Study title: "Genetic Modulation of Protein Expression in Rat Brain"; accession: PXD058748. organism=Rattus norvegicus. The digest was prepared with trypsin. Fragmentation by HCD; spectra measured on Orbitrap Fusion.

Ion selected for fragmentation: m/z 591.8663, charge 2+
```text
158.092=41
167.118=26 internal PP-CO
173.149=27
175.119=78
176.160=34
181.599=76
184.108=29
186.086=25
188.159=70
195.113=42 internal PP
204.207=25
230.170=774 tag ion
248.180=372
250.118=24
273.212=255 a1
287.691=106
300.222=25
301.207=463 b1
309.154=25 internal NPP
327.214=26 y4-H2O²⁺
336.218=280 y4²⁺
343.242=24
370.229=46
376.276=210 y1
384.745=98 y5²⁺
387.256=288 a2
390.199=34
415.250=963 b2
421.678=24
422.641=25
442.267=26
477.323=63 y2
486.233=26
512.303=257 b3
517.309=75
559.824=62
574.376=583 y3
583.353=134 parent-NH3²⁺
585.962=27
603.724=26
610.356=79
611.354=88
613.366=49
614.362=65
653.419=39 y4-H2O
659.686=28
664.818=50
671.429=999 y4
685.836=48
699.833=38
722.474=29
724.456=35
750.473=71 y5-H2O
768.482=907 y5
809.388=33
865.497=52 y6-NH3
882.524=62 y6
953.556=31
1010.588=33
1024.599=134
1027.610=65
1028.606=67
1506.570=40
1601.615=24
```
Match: (tmt)-ANPPPTK(tmt), 0.99
Modifications: a TMT 6/10/11-plex tag on the N-terminus and a TMT 6/10/11-plex tag on K7; Precursor mass error: +0.5 ppm; Share of listed intensity explained: 75%; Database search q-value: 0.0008; Order taken from the database: none